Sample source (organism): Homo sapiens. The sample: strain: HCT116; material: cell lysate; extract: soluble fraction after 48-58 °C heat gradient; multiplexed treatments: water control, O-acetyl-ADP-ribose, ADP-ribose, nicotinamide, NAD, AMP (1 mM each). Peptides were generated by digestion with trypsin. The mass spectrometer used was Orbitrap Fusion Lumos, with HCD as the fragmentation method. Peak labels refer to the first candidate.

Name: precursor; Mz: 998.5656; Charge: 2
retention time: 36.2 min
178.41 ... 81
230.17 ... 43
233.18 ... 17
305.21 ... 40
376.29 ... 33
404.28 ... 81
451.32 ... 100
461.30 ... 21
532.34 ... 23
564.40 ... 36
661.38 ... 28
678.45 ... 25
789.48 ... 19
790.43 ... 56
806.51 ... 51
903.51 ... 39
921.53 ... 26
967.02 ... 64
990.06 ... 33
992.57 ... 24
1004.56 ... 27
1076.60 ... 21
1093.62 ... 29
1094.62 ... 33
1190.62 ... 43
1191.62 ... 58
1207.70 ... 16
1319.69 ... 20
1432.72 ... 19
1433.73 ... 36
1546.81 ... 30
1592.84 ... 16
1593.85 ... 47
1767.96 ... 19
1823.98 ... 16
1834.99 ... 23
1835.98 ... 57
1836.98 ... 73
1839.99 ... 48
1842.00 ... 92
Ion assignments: y1 451.32; y2 564.40; y3 678.45; y4 806.51; y5 921.53; y6 992.57; y7 1093.62; y12 1592.84; b1 404.28; b2 461.30; b3 532.34; b4 661.38; b5 790.43; b6 903.51; b7 1004.56; b9 1190.62; b11 1432.72; y4-NH3 789.48; y7-NH3 1076.60; a1 376.29; parent-NH3++ 990.06; tag ion 305.21; y7 iso1 1094.62; b9 iso1 1191.62
ID: (tmtpro)-VGAEELTADQNLK(tmtpro)
Chance of being right: 0.99
Could also be: none close
Modified residues: a TMTpro tag on the N-terminus and a TMTpro tag on K13; Formula: C74[13C]14H148N18[15N]4O29; Calculated mass: 1995.1134 Da; Error: +1.6 ppm; Matched intensity: 56%; Cleavages seen: 12 of 12; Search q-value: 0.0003; Measured neutral mass: 1995.117 Da